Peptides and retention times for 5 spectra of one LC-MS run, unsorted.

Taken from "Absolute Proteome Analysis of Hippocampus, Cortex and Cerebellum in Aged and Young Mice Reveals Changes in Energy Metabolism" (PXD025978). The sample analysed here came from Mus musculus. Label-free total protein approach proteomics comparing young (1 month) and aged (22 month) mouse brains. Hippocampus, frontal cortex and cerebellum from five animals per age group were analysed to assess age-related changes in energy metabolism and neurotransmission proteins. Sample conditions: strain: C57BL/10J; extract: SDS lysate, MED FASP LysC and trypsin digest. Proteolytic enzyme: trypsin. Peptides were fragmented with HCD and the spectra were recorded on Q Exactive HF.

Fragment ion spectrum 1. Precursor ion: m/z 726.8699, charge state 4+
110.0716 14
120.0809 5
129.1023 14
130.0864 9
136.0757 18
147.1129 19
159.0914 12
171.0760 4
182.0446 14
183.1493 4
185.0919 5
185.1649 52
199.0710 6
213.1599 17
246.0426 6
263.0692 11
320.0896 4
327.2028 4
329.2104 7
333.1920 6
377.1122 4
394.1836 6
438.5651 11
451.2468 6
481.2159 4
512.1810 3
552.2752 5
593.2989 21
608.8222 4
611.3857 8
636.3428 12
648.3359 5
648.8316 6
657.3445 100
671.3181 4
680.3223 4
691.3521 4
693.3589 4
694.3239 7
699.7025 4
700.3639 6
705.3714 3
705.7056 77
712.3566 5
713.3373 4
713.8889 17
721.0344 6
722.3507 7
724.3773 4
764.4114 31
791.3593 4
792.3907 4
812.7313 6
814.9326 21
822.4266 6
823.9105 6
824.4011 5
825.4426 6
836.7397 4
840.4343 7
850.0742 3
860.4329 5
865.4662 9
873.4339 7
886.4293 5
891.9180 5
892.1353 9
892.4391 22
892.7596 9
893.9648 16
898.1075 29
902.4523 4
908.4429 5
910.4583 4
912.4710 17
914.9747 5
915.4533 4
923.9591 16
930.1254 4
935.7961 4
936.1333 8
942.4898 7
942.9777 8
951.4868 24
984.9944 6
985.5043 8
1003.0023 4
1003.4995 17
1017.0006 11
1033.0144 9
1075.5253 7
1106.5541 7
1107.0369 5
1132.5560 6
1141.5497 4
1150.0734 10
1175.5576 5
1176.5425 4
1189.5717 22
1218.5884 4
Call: VINAAHSFYN(+0.98)GTTTLPISDEDRTPRK
Chance of being right: 99%
Interpreted peaks:
110.07 immonium H
120.08 immonium F
129.10 y1-H2O+
130.09 y1-NH3+
136.08 immonium Y
147.11 y1+
185.16 a2+
213.16 b2+
327.20 b3+
329.21 y5++
394.18 internal NAAH
438.57 y11+++
451.25 y7++
552.28 y9++
608.82 y10++
648.34 y11-H2O++
648.83 y11-NH3++
657.34 y11++
680.32 b13-H2O++
693.36 b7+
705.37 y12-NH3++
713.89 y12++
764.41 y13++
812.73 y21+++
814.93 y14++
822.43 b8-H2O+
840.43 b8+
865.47 y15++
892.44 b17-H2O++
893.96 y16++
898.11 y24+++
935.80 y25+++
936.13 y25+++ isotope
942.49 y17-H2O++
942.98 y17-NH3++
951.49 y17++
985.50 b9-H2O+
1003.50 b9+
1033.01 y18++
1106.55 y19++
1141.55 y20-NH3++
1150.07 y20++
1175.56 b11+
1218.59 y21++
Retention time: 63.6 min

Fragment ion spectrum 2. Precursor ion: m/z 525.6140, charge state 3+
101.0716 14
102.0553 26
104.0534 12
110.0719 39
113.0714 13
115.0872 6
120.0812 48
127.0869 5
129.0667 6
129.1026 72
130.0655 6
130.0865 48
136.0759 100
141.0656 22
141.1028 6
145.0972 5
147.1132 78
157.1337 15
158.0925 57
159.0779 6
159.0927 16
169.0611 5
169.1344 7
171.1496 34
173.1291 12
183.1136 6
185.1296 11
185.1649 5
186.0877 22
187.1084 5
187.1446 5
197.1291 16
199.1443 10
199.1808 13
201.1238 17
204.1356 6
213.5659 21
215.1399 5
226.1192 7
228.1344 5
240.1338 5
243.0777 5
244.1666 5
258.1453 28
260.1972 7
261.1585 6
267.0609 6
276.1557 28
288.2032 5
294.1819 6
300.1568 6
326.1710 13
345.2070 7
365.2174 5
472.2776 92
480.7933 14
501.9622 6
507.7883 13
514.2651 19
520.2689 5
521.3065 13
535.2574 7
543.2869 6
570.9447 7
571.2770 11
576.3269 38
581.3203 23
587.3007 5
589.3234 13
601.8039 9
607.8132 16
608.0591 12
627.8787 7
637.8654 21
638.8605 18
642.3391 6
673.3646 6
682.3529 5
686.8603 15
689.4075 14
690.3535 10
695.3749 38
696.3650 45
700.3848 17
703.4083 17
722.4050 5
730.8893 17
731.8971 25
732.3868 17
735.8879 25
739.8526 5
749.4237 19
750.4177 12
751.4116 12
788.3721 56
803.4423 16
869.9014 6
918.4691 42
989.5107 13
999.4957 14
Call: NADLFRGTLDPVEK
Chance of being right: 99%
Interpreted peaks:
102.06 immonium E
120.08 immonium F
129.10 y1-H2O+
130.07 y2-NH3++
130.09 y1-NH3+
147.11 y1+
158.09 a2+
169.06 b2-NH3+
186.09 b2+
258.15 y2-H2O+
276.16 y2+
300.16 internal ADL
326.17 internal LDP
472.28 y4+
507.79 y9++
581.32 y10++
587.30 y5+
637.87 y11++
686.86 y12-NH3++
695.37 y12++
700.38 y6+
730.89 y13++
Retention time: 70.3 min

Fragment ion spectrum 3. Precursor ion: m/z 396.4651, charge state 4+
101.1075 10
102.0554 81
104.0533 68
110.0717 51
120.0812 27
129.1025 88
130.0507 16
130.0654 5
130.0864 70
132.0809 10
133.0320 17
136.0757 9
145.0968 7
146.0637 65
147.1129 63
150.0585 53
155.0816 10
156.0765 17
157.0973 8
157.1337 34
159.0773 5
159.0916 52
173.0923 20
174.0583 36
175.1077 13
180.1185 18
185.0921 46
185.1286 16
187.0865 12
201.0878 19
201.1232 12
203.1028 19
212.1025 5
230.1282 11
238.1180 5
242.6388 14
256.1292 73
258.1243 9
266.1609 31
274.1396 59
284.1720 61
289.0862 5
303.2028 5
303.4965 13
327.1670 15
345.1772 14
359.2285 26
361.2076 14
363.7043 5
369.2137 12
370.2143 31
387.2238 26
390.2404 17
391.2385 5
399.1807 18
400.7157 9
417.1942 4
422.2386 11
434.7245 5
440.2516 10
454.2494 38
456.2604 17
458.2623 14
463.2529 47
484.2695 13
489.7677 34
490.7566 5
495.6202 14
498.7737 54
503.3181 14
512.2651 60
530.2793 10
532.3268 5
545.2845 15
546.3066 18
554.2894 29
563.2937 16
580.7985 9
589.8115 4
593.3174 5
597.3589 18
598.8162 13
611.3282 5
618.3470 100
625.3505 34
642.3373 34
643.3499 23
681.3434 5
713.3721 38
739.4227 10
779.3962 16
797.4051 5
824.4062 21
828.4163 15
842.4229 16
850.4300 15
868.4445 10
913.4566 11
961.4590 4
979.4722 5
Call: TTAIAEAWARLDHK
Chance of being right: 99%
Interpreted peaks:
101.11 immonium K
102.06 immonium E
110.07 immonium H
129.10 y1-H2O+
130.09 y1-NH3+
147.11 y1+
159.09 immonium W
175.11 a2+
185.09 b2-H2O+
203.10 b2+
256.13 b3-H2O+
266.16 y2-H2O+
274.14 b3+
284.17 y2+
359.23 a4+
361.21 y6-H2O++
369.21 b4-H2O+
370.21 y6++
387.22 b4+
440.25 b5-H2O+
454.25 y7-H2O++
456.26 internal ARLD
458.26 b5+
463.25 y7++
489.77 y8-H2O++
498.77 y8++
554.29 y9-H2O++
563.29 y9++
589.81 y10-H2O++
598.82 y10++
739.42 y6+
Retention time: 67.5 min

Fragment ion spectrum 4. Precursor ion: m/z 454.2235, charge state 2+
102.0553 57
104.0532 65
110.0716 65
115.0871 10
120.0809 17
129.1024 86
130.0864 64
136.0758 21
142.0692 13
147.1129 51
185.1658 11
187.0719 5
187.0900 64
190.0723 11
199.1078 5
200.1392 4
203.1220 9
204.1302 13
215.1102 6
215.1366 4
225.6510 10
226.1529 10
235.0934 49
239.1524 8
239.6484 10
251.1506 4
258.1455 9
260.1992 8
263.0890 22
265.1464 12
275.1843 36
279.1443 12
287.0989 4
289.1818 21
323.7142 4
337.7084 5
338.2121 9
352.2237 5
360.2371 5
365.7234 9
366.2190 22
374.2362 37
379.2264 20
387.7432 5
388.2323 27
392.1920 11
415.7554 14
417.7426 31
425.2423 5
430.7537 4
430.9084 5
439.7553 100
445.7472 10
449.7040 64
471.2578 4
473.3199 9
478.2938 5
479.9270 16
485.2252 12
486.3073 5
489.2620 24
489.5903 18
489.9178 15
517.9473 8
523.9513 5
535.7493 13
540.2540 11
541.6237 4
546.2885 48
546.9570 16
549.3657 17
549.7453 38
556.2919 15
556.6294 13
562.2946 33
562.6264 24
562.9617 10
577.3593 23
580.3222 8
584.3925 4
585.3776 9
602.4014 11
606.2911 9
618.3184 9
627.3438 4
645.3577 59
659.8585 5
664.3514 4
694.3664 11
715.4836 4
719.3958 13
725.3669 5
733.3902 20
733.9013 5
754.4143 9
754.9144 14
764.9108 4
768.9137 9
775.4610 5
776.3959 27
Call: MMVGN(+0.98)NLK
Chance of being right: 90%
Not ruled out: MMVGNN(+0.98)LK, 10%
Interpreted peaks under the best match:
104.05 immonium M
129.10 y1-H2O+
130.09 y1-NH3+
147.11 y1+
235.09 a2+
260.20 y2+
263.09 b2+
287.10 internal GN(+0.98)N
374.24 y3+
471.26 y4-H2O+
489.26 y4+
546.29 y5+
645.36 y6+
776.40 y7+
Retention time: 42.6 min

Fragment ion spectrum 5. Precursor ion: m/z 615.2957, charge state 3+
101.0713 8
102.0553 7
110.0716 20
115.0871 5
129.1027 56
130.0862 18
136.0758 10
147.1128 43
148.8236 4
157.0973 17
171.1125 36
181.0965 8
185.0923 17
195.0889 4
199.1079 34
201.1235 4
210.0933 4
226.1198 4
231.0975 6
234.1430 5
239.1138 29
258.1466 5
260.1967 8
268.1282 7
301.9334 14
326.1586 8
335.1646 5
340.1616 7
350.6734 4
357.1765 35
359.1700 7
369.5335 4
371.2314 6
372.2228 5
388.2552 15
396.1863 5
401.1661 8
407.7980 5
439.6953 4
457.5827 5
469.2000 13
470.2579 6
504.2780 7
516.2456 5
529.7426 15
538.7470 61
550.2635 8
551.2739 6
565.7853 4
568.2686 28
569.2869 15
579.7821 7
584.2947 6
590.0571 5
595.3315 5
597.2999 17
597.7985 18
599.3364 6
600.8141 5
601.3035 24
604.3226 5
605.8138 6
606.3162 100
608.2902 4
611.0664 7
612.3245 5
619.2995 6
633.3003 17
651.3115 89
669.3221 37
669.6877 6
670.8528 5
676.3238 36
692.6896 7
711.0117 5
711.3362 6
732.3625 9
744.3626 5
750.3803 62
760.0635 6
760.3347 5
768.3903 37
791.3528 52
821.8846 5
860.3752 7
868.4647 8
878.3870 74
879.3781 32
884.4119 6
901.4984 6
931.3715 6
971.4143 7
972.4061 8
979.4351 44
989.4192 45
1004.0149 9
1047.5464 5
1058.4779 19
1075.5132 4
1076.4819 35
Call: THTEVTVPTSN(+0.98)GDQTQK
Chance of being right: 99%
Interpreted peaks:
101.07 immonium Q
102.06 immonium E
110.07 immonium H
129.10 y1-H2O+
130.09 y1-NH3+
147.11 y1+
171.11 internal PT-CO
181.10 internal PT-H2O
199.11 internal PT
201.12 internal VT
231.10 internal TE
239.11 b2+
258.15 y2-NH3+
326.16 b6-H2O++
335.16 b6++
340.16 b3+
396.19 y7++
401.17 internal PTSN(+0.98)
439.70 y8++
469.20 b4+
504.28 y4+
529.74 y10-H2O++
538.75 y10++
550.26 b5-H2O+
568.27 b5+
619.30 y5+
651.31 b6-H2O+
669.32 b6+
676.32 y6+
750.38 b7-H2O+
768.39 b7+
791.35 y7+
860.38 y8-H2O+
878.39 y8+
979.44 y9+
1058.48 y10-H2O+
1076.48 y10+
Retention time: 32.6 min